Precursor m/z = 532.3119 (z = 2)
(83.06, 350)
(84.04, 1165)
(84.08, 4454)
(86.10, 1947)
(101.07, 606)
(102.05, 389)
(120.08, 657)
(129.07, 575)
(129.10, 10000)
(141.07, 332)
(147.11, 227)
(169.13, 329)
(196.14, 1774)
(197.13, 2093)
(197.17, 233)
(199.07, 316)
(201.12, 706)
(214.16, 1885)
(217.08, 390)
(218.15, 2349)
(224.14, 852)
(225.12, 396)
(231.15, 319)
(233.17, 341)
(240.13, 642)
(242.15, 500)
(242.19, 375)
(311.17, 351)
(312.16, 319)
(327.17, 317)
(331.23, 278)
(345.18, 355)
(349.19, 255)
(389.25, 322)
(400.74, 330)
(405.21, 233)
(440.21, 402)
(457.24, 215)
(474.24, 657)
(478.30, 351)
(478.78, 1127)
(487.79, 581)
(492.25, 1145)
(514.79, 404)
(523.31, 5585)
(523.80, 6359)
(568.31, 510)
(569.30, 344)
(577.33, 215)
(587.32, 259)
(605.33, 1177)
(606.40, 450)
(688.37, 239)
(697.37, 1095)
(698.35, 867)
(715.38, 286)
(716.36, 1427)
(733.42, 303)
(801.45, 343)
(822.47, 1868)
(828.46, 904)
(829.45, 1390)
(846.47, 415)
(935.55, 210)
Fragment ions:
E-H2O immonium	84.04
K-NH3 immonium	84.08
L/I immonium	86.10
a1	101.07
E immonium	102.05
F immonium	120.08
int(SE-H2O)	199.07
y2-NH3	201.12
a2	214.16
int(SE)	217.08
y2	218.15
b2-H2O	224.14
b2-NH3	225.12
b2	242.15
int(IK)	242.19
b3-H2O	311.17
b3-NH3	312.16
int(SEK-H2O)	327.17
y3	331.23
int(SEK)	345.18
int(KFI)	389.25
int(EKF)	405.21
b4-H2O	440.21
y4	478.30
b8-H2O++	478.78
b8++	487.79
int(SEKF)	492.25
p-H2O++	523.31
p-NH3++	523.80
b5-H2O	568.31
b5-NH3	569.30
y5	606.40
b6-H2O	715.38
b6-NH3	716.36
y7	822.47
b7-H2O	828.46
b7-NH3	829.45
b7	846.47
y8	935.55
Peptide call: QLSEKFIKA (confident, 99%)
Chemical formula: C49H82N12O14 | Error: +1.8 ppm | Bond coverage: 7 of 8 | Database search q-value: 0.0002 | From protein: DNA topoisomerase 2-alpha (TOP2A, P11388) | Protein positions: 393-401 | Taxon: Homo sapiens | Order taken from the database: S3-E4

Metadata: The analysed material came from Homo sapiens. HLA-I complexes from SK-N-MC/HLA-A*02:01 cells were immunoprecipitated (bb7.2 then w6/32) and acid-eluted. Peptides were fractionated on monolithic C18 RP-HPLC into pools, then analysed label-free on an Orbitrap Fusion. Conditions of this sample: run type: fraction series; strain: SK-N-MC expressing HLA-A*02:01; material: cells; health: Ewing sarcoma; treatment: interferon gamma; dose: 100 IU/mL; time: 24 h; extract: HLA class I peptides (bb7.2 immunoprecipitation); fraction: 6. Proteolytic digestion was not part of the sample preparation. Acquired on Orbitrap Fusion with HCD.